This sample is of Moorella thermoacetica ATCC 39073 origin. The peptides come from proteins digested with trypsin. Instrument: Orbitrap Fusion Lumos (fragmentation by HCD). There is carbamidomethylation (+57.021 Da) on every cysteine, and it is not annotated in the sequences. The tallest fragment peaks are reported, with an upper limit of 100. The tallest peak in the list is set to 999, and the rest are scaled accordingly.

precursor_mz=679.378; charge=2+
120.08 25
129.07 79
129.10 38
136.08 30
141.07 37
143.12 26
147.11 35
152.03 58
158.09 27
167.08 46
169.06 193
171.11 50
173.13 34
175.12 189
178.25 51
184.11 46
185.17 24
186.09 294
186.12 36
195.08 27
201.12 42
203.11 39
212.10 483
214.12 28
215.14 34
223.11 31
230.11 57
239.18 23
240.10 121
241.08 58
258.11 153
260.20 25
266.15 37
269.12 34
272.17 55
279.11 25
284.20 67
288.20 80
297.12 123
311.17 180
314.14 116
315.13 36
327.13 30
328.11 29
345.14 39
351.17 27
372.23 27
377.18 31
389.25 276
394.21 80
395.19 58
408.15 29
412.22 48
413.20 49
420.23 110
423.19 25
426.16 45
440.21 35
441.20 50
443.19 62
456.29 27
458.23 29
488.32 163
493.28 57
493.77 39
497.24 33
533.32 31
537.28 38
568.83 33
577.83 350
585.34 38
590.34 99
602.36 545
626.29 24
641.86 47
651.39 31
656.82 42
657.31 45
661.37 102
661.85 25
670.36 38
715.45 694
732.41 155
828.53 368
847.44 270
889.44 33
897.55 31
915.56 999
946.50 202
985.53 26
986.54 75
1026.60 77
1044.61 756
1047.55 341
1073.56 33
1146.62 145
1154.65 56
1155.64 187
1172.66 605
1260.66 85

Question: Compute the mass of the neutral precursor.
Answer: 1356.741 Da, i.e. (m/z − 1.00728) × 2.

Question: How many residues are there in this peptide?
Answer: The peptide has 12 residues.

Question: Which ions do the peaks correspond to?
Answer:
175.12 y1
288.20 y2
389.25 y3
488.32 y4
602.36 y5
715.45 y6
828.53 y7
915.56 y8
1044.61 y9
1172.66 y10
186.09 b2
314.14 b3
443.19 b4
372.23 y3-NH3
585.34 y5-NH3
897.55 y8-H2O
1026.60 y9-H2O
1154.65 y10-H2O
1155.64 y10-NH3
577.83 y10-H2O^2
641.86 y11-H2O^2
169.06 b2-NH3
297.12 b3-NH3
426.16 b4-NH3
158.09 a2
670.36 precursor-H2O^2
173.13 internal-SL-CO
186.12 internal-NV-CO
201.12 internal-SL
214.12 internal-NV
215.14 internal-TI
230.11 internal-QE-CO
240.10 internal-QE-H2O
258.11 internal-QE
327.13 internal-QES-H2O
345.14 internal-QES
458.23 internal-QESL

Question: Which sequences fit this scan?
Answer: GQQESLLNVTIR
Match probability: 99%